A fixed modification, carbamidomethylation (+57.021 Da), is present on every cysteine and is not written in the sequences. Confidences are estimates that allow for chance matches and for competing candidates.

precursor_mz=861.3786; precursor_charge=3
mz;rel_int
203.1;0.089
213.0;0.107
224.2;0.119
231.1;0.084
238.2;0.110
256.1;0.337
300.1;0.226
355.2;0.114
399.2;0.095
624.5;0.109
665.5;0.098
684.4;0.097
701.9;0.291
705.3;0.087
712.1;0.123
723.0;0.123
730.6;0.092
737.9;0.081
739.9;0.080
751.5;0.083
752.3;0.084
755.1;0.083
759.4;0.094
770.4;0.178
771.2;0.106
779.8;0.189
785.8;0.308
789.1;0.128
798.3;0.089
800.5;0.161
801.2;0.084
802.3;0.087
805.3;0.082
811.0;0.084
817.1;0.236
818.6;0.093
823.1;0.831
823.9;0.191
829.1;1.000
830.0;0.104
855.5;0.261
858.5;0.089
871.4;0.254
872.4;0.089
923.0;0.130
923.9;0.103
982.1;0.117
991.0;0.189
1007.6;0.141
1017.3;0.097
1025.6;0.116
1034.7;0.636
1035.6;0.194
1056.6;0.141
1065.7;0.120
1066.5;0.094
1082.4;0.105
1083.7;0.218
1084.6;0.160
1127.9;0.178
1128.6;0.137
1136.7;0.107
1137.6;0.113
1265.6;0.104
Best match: ETSVSK(+8)EDT(ph)DHEEK(+8)ASNEDVTK(+8)
Conf.: 95%
Modifications: a heavy SILAC label on K6, phosphorylation on T9, a heavy SILAC label on K14 and a heavy SILAC label on K22 | Formula: C81[13C]18H161N22[15N]6O49P | Theoretical neutral mass: 2581.1131 Da | Error: +0.3 ppm | Bond coverage: 12 of 21 | Protein match: PC4 and SFRS1-interacting protein (PSIP1, O75475) | Position in protein: 114-135 | Neutral mass: 2581.114 Da
Assignments: 829.1 -> prec-H3PO4+++ | 1034.7 -> y18-H3PO4++ | 256.1 -> y2 | 785.8 -> y21-H3PO4+++ | 701.9 -> y12++ | 855.5 -> prec-H2O+++ | 871.4 -> y8 | 300.1 -> b3-H2O or y5++ | 1083.7 -> y18++ | 1127.9 -> y20-H3PO4++ | 800.5 -> y7 | 1007.6 -> y9 | 923.0 -> y16-H3PO4++ | 1065.7 -> b19-H3PO4++ | 355.2 -> y3 | 238.2 -> y2-H2O | 1136.7 -> y10 | 1082.4 -> b10-H3PO4 | 1265.6 -> y11 | 399.2 -> b4-H2O | 759.4 -> y13++ | 818.6 -> y21+++ | 203.1 -> a2 | 872.4 -> y8 isotope | 858.5 -> y15-H3PO4++ | 231.1 -> b2 | 752.3 -> b7-NH3 or y20-H3PO4+++

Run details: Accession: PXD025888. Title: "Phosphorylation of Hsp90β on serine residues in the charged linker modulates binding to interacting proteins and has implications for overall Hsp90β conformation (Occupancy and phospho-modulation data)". Origin (species): Homo sapiens. Instrument for these spectra: Orbitrap Fusion. MS2 resolution: low (0.5 m/z tolerance).